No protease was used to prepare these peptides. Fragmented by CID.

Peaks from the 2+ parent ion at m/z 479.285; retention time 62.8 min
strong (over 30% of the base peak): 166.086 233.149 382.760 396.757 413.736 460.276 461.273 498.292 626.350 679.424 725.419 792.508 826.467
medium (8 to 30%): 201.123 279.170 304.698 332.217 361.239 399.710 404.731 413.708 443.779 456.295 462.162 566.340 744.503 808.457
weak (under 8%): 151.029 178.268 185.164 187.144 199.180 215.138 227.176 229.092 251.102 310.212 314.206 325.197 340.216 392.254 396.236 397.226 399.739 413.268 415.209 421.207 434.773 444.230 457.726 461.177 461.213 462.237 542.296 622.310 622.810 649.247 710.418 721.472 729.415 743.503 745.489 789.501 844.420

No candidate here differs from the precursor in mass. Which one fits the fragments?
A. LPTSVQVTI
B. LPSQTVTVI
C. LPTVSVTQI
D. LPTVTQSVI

LPTSVQVTI, candidate A. Matching b and y ions: 7 for A, 3 for B, 3 for C and 1 for D.

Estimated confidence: 99%
Fragment annotation:
mz,ion
215.138,y(2)-H2O
233.149,y(2)
314.206,y(3)-H2O
332.217,y(3)
460.276,y(4)
498.292,b(5)
626.350,b(6)
725.419,b(7)
729.415,y(7)-H2O
808.457,b(8)-H2O
826.467,b(8)
Likely interfering peptide: APARGLLLF (2+, m/z 479.30): y(1) 166.086, y(2) 279.170, y(3) 392.254, b(4) 396.236, b(6) 566.340, b(7) 679.424, y(7) 789.501, b(8) 792.508